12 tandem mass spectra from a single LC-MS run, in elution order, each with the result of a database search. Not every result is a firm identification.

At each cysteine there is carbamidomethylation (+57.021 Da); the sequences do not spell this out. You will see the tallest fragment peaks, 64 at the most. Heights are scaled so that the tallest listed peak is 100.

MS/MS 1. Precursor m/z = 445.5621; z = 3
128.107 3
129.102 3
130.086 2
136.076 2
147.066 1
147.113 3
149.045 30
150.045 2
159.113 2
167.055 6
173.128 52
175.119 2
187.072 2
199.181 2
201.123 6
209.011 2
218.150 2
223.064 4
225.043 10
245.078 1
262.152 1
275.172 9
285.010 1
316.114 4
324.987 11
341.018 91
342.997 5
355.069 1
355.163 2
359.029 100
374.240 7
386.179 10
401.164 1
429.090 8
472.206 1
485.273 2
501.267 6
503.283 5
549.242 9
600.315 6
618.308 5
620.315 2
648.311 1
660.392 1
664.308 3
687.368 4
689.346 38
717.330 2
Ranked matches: {"RGGDYVSVGPAEK": "90%"}
Backbone bonds with an ion: 5 of 12; Species: Mycobacterium tuberculosis
Fragment annotation: 147.113 y1, 501.267 y5, 687.368 y7, 386.179 b4, 549.242 b5, 648.311 b6, 129.102 y1-H2O, 130.086 y1-NH3, 717.330 b7-H2O, 620.315 a6, 136.076 Imm-Y
Likely co-fragmented peptide: SIADEVGAK, 2+, precursor 445.24. Ions: 201.123 b2, 218.150 y2, 275.172 y3, 374.240 y4, 503.283 y5, 618.308 y6, 689.346 y7

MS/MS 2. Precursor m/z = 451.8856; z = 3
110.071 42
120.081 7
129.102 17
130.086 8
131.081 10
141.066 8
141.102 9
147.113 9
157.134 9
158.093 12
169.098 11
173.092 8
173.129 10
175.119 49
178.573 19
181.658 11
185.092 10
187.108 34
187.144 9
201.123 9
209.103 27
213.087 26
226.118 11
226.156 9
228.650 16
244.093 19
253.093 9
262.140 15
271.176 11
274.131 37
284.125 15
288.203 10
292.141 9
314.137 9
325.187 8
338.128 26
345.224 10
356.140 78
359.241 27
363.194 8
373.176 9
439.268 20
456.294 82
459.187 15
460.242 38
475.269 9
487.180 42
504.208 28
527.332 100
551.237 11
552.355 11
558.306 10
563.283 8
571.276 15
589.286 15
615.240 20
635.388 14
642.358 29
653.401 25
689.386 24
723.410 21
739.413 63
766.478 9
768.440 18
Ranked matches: {"HAM[+15.9949]MQPDAPALR": "99%"}
Backbone bonds with an ion: 10 of 11; Species: Mycobacterium tuberculosis
Fragment annotation: 175.119 y1, 288.203 y2, 359.241 y3, 456.294 y4, 228.650 y4²⁺, 527.332 y5, 642.358 y6, 739.413 y7, 209.103 b2, 356.140 b3, 178.573 b3²⁺, 487.180 b4, 244.093 b4²⁺, 615.240 b5, 158.093 y1-NH3, 271.176 y2-NH3, 439.268 y4-NH3, 292.141 b3-CH4SO, 338.128 b3-H2O, 551.237 b5-CH4SO, 459.187 a4, 141.102 int(AP-CO), 169.098 int(AP), 185.092 int(PD-CO), 213.087 int(PD), 226.118 int(QP), 284.125 int(PDA), 110.071 Imm-H
Likely co-fragmented peptide: KPQVVTIEPTDK, 3+, precursor 452.26. Ions: 147.113 y1, 226.156 b2, 262.140 y2, 460.242 y4, 552.355 b5, 589.286 y5, 653.401 b6

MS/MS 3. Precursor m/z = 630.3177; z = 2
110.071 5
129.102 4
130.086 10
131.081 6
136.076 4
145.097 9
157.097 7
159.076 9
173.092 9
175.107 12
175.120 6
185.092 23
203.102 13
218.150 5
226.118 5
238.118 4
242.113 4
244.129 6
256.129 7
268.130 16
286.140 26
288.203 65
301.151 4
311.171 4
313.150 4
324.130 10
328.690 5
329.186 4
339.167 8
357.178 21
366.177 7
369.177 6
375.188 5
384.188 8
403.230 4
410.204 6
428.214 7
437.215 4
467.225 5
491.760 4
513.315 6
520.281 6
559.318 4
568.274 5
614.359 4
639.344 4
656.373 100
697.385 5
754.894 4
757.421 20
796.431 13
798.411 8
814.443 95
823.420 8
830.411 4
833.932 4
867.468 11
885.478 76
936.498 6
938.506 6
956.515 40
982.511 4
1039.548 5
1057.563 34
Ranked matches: {"ADHLIEAYEAK": "90%"}
Backbone bonds with an ion: 3 of 10; Species: Mycobacterium tuberculosis
Fragment annotation: 218.150 y2, 823.420 y7, 936.498 y8, 324.130 b3, 437.215 b4, 129.102 y1-H2O, 130.086 y1-NH3, 329.186 y3-H2O, 159.076 a2, 110.071 Imm-H, 136.076 Imm-Y

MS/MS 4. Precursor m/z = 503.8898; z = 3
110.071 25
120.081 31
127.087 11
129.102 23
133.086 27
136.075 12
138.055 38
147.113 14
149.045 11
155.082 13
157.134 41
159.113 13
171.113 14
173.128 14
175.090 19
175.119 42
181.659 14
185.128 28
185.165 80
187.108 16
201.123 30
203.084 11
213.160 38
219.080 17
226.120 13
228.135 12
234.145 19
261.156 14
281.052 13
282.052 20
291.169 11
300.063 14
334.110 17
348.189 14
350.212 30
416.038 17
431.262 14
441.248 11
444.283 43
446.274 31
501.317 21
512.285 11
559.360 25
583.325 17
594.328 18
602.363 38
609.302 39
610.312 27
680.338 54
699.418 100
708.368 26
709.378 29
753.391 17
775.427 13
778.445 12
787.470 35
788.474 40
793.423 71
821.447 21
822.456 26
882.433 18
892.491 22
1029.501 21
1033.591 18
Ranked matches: {"MAMM[+15.9949]FEDGHPLSK": "45%", "MAM[+15.9949]MFEDGHPLSK": "30%", "M[+15.9949]AMMFEDGHPLSK": "15%"}
The peaks do not settle the modification site.
Species: Mycobacterium tuberculosis
Fragment annotation (best match): 147.113 y1, 234.145 y2, 444.283 y4, 753.391 y7, 882.433 y8, 1029.501 y9, 203.084 b2, 129.102 y1-H2O, 175.090 a2, 110.071 Imm-H, 120.081 Imm-F
Likely co-fragmented peptide: LAINYGLNK, 2+, precursor 503.29. Ions: 185.128 b2, 261.156 y2, 431.262 y4, 594.328 y5, 708.368 y6, 821.447 y7, 892.491 y8

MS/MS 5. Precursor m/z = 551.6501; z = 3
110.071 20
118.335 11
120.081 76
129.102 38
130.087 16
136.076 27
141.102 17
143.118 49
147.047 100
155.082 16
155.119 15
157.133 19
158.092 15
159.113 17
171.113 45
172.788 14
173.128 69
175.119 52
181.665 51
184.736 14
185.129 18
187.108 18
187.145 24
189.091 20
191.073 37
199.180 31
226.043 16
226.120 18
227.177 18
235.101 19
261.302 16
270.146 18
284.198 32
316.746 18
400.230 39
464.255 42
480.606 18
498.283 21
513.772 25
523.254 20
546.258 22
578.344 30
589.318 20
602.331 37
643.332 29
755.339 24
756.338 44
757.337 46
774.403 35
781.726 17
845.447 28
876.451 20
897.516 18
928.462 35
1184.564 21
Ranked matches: {"AVLIVNPTATATTPAGR": "90%"}
Backbone bonds with an ion: 7 of 16; Species: Mycobacterium tuberculosis
Fragment annotation: 175.119 y1, 400.230 y4, 602.331 y6, 774.403 y8, 845.447 y9, 171.113 b2, 284.198 b3, 158.092 y1-NH3, 143.118 a2, 226.120 int(PAG), 270.146 int(PTA)

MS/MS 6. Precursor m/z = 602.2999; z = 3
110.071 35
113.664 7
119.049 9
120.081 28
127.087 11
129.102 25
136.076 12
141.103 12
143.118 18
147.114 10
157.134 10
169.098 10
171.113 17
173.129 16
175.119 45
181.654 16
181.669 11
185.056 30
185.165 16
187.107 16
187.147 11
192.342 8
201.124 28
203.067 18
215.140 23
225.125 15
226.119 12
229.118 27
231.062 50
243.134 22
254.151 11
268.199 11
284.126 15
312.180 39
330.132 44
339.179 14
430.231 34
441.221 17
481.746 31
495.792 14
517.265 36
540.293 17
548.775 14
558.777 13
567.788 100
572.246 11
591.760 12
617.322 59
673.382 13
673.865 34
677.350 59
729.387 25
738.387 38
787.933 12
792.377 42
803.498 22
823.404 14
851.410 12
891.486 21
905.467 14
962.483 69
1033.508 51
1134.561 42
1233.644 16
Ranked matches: {"DDVELVTAGIDHVEHR": "99%"}
Backbone bonds with an ion: 14 of 15; Species: Mycobacterium tuberculosis
Fragment annotation: 175.119 y1, 312.180 y2, 441.221 y3, 540.293 y4, 677.350 y5, 339.179 y5²⁺, 792.377 y6, 905.467 y7, 962.483 y8, 481.746 y8²⁺, 517.265 y9²⁺, 1134.561 y10, 567.788 y10²⁺, 1233.644 y11, 617.322 y11²⁺, 673.865 y12²⁺, 738.387 y13²⁺, 231.062 b2, 330.132 b3, 558.777 y10-H2O²⁺, 729.387 y13-H2O²⁺, 203.067 a2, 143.118 int(GI-CO), 171.113 int(GI), 173.129 int(VT-CO), 201.124 int(VT), 215.140 int(EL-CO), 225.125 int(EL-H2O), 229.118 int(VE), 243.134 int(EL), 110.071 Imm-H

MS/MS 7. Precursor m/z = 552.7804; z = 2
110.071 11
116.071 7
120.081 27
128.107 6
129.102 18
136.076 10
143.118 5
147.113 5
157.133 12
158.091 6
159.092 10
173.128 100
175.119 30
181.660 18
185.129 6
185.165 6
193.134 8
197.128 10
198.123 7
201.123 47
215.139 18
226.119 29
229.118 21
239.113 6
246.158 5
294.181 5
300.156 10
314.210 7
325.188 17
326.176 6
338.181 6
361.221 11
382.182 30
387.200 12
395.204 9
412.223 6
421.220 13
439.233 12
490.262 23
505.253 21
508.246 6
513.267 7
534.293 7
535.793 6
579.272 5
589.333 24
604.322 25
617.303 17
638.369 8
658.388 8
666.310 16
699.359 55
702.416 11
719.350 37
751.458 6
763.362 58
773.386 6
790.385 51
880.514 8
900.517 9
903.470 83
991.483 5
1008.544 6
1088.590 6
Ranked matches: {"LDIPSWM[+15.9949]AR": "99%"}
Backbone bonds with an ion: 7 of 8; Species: Mycobacterium tuberculosis
Fragment annotation: 175.119 y1, 246.158 y2, 579.272 y4, 666.310 y5, 763.362 y6, 382.182 y6²⁺, 991.483 y8, 229.118 b2, 158.091 y1-NH3, 699.359 y6-CH4SO, 201.123 a2, 314.210 a3, 159.092 Imm-W
Likely co-fragmented peptide: TVLADVSGWR, 2+, precursor 552.30. Ions: 505.253 y4, 604.322 y5, 719.350 y6, 790.385 y7, 903.470 y8

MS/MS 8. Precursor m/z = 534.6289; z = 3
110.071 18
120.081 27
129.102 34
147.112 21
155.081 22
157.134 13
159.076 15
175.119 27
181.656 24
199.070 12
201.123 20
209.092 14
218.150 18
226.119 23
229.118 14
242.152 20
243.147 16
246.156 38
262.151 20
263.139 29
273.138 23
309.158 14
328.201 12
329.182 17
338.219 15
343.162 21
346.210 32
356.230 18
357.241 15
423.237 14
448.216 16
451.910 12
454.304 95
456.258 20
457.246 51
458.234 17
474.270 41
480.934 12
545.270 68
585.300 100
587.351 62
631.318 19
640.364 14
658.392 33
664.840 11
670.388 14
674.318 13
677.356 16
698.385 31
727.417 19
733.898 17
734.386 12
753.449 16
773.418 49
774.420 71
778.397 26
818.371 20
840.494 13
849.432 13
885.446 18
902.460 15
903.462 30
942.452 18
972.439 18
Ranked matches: {"KPGYANFAIADPPLK": "90%"}
Backbone bonds with an ion: 5 of 14; Species: Mycobacterium tuberculosis
Fragment annotation: 147.112 y1, 454.304 y4, 640.364 y6, 753.449 y7, 631.318 b6, 849.432 b8, 129.102 y1-H2O, 120.081 Imm-F
Likely co-fragmented peptide: NKLNDLEDALQQAK, 3+, precursor 533.95. Ions: 218.150 y2, 243.147 b2, 346.210 y3, 356.230 b3, 474.270 y4, 585.300 b5, 587.351 y5, 698.385 b6, 773.418 y7, 902.460 y8, 942.452 b8

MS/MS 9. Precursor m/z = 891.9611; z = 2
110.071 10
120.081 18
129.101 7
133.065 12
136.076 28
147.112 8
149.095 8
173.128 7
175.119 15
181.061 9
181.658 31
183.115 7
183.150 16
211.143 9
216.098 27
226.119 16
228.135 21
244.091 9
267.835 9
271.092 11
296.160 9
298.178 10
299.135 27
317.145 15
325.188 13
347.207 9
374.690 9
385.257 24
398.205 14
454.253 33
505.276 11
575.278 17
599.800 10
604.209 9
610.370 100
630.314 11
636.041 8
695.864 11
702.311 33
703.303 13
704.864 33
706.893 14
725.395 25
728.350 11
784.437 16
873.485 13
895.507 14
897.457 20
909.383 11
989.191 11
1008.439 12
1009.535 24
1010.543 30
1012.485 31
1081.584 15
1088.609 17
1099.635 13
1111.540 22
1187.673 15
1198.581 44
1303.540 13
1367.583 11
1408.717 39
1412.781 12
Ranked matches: {"VGAFPISVDSGALDHAAR": "90%"}
Backbone bonds with an ion: 8 of 17; Species: Mycobacterium tuberculosis
Fragment annotation: 175.119 y1, 454.253 y4, 897.457 y9, 1012.485 y10, 1111.540 y11, 1198.581 y12, 599.800 y12²⁺, 1408.717 y14, 704.864 y14²⁺, 228.135 b3, 695.864 y14-H2O²⁺, 129.101 a2, 216.098 int(SGA), 298.178 int(PIS), 110.071 Imm-H, 120.081 Imm-F

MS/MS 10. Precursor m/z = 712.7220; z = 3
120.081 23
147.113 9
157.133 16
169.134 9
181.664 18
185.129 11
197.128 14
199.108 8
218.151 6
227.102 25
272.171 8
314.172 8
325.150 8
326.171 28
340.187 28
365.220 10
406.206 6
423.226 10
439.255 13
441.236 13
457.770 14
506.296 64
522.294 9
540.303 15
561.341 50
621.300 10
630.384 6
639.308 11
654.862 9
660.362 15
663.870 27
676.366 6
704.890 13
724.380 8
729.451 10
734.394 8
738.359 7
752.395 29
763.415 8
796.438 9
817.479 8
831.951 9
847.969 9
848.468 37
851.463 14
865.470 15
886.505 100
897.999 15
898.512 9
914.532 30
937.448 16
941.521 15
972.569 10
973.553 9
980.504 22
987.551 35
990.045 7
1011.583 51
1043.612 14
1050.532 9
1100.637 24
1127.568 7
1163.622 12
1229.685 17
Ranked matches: {"TGPSVGLACHLASGVVAAEVLK": "90%"}
Backbone bonds with an ion: 6 of 21; Species: Mycobacterium tuberculosis
Fragment annotation: 147.113 y1, 630.384 y6, 729.451 y7, 972.569 y10, 1043.612 y11, 847.969 y17²⁺, 325.150 b4-H2O
Likely co-fragmented peptide: VPELTPLDPVFAK, 2+, precursor 713.40. Ions: 197.128 b2, 218.151 y2, 326.171 b3, 365.220 y3, 439.255 b4, 540.303 b5, 561.341 y5, 676.366 y6, 865.470 b8, 886.505 y8, 987.551 y9, 1100.637 y10, 1229.685 y11

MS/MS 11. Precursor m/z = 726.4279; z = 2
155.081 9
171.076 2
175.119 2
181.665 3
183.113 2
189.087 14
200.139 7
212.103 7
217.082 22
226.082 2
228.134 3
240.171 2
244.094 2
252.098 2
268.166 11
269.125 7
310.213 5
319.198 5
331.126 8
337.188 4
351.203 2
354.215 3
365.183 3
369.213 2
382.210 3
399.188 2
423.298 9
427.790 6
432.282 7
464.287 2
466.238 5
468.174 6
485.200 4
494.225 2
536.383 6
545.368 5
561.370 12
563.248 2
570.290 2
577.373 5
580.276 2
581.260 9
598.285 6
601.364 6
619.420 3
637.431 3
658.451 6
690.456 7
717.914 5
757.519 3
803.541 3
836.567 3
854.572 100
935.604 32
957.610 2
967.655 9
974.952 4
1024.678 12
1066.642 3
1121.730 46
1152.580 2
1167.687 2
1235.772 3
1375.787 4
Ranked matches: {"SENPGLPVLLLTAK": "99%"}
Backbone bonds with an ion: 10 of 13; Species: Mycobacterium tuberculosis
Fragment annotation: 319.198 y3, 432.282 y4, 545.368 y5, 658.451 y6, 757.519 y7, 854.572 y8, 427.790 y8²⁺, 967.655 y9, 1024.678 y10, 1121.730 y11, 561.370 y11²⁺, 1235.772 y12, 217.082 b2, 331.126 b3, 485.200 b5, 598.285 b6, 200.139 y2-H2O, 836.567 y8-H2O, 468.174 b5-NH3, 580.276 b6-H2O, 581.260 b6-NH3, 189.087 a2, 570.290 a6, 717.914 parent-NH3²⁺, 155.081 int(PG), 212.103 int(NP), 226.082 int(EN-H2O), 244.094 int(EN), 268.166 int(PGL), 269.125 int(NPG), 310.213 int(LPV), 382.210 int(NPGL), 423.298 int(LPVL), 464.287 int(PGLPV), 536.383 int(PVLLL), 577.373 int(PGLPVL), 637.431 int(PVLLLT)

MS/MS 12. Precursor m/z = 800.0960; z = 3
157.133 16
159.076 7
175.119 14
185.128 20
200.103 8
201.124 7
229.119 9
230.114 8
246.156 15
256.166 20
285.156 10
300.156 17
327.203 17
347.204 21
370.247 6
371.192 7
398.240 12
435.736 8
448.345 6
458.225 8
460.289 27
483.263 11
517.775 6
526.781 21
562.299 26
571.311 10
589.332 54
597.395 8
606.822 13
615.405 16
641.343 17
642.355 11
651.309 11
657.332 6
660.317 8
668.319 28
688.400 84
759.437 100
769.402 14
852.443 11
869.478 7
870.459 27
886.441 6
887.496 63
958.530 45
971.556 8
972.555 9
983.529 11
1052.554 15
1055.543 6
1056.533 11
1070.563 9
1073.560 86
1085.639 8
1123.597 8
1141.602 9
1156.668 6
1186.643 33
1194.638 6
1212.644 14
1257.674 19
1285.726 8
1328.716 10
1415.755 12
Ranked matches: {"AVNLSCVRAVAQGIFAEPVGSRP": "50%"}
Fragment annotation: 371.192 y7²⁺, 1257.674 y12, 1328.716 y13, 285.156 b3, 398.240 b4, 1070.563 b10, 1141.602 b11, 571.311 b11²⁺, 200.103 y4-NH3²⁺, 1055.543 y10-NH3, 1052.554 b10-H2O, 526.781 b10-H2O²⁺, 1123.597 b11-H2O, 562.299 b11-H2O²⁺, 983.529 b19-NH3²⁺, 370.247 a4

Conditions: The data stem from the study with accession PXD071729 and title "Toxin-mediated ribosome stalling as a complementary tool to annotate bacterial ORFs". The specimen is from Mycobacterium tuberculosis H37Rv. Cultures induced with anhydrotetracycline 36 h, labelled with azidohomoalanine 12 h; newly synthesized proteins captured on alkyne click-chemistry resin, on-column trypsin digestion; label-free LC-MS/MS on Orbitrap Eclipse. Cleavage enzyme: trypsin. What were the spectra measured on? Orbitrap Eclipse.